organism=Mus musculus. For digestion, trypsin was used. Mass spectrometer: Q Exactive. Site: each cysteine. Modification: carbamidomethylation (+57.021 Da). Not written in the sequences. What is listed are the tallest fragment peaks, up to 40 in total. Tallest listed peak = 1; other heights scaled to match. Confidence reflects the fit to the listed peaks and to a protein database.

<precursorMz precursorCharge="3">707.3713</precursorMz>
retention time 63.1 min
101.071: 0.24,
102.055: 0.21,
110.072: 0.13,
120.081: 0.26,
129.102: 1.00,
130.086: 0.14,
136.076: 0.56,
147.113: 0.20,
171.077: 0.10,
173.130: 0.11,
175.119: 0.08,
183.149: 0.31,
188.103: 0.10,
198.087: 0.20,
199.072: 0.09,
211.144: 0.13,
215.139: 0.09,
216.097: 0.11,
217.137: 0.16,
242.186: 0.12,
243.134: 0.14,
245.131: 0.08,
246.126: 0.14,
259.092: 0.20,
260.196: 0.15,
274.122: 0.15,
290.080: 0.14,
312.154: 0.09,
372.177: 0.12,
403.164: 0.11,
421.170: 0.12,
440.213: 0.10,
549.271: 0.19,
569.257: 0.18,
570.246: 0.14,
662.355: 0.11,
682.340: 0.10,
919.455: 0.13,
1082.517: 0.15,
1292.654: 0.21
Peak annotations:
ion	m/z
a1	101.071
imm. E	102.055
y1-H2O	129.102
y1-NH3	130.086
imm. Y	136.076
y1	147.113
PI-CO internal	183.149
a2	188.103
b2-H2O	198.087
b2-NH3	199.072
PI internal	211.144
LE-CO internal	215.139
b2	216.097
y2-H2O	242.186
LE internal	243.134
IC-CO internal	246.126
EE internal	259.092
y2	260.196
IC internal	274.122
CE internal	290.080
b3-NH3	312.154
LEE internal	372.177
ICE internal	403.164
YEQ internal	421.170
b4-H2O	440.213
y4	549.271
b5-H2O	569.257
b5-NH3	570.246
y5	662.355
b6-H2O	682.340
y7	919.455
y8	1082.517
y10	1292.654
Best match: QSLEELKPIYEQICEIK, 0.99
PTMs: only the fixed ones; Elemental formula: C94H154N22O31S; Monoisotopic mass: 2119.0871 Da; Matched intensity: 87%; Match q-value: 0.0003; From protein: GTP-binding protein Di-Ras2 (Diras2, Q5PR73); Protein positions: 92-108; Residues the ladder does not order: Q1-S2, L3-K7, P8-I9, E11-Q12, C14-E15